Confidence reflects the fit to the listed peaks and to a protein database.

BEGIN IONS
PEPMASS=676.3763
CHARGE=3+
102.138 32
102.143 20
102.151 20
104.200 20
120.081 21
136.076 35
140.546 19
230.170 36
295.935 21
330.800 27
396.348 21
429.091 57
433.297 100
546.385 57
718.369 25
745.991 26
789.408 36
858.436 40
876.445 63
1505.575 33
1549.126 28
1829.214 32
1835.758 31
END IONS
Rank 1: (tmt)-DMLEASILDTYLGK(tmt)
How sure: strong
Mods: a TMT 6/10/11-plex tag on the N-terminus and a TMT 6/10/11-plex tag on K14
Theoretical neutral mass: 2026.1062 Da
Precursor error: +0.4 ppm
Intensity explained: 49%
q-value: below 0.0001
Protein match: T-complex protein 1 subunit theta (Cct8, D4ACB8)
Species: Rattus norvegicus
Neutral mass: 2026.107 Da
Order taken from the database: D1-E4, I7-Y11, G13-K14
Assignments: y2 = 433.30, b6 = 876.45, y3 = 546.39, b6-H2O = 858.44, b5 = 789.41, whole tag = 230.17, imm Y = 136.08, b4 = 718.37

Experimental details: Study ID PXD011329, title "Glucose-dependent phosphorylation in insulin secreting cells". Sample organism: Rattus norvegicus. Sample conditions: strain: INS-1E; material: cell lysate; medium: Krebs-Ringer bicarbonate HEPES buffer; multiplexed conditions: high glucose 16.7 mM and low glucose 2.5 mM at 5, 30 and 60 min. Cleaved with trypsin. Analysis was carried out on LTQ Orbitrap Elite.